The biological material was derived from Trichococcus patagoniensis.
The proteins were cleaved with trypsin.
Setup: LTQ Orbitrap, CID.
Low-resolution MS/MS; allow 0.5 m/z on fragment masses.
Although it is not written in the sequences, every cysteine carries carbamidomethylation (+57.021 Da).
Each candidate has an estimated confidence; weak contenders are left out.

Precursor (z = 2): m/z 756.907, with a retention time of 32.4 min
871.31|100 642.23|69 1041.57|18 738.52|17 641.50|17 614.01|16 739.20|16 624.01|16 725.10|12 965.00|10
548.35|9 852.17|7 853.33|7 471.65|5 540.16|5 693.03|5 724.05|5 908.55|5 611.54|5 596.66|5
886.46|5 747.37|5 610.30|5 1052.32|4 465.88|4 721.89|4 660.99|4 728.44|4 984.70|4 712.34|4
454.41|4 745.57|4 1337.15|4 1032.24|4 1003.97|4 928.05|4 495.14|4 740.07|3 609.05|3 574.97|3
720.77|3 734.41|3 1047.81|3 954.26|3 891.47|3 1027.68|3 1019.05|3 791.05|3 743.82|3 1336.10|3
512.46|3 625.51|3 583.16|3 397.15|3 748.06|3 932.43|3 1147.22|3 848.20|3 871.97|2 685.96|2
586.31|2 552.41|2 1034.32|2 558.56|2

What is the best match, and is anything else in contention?
AAEEAGIPILSAQSR, probability 99%

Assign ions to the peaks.
624.01: b_7-H2O | 642.23: b_7 | 739.20: b_8 | 740.07: b_8 isotope | 852.17: b_9 | 871.31: y_8 | 1034.32: b_11-H2O | 1041.57: y_10 | 1052.32: b_11

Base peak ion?
The ion y_8 gives the peak at m/z 871.31; it corresponds to the last 8 residues (PILSAQSR), charge 1+.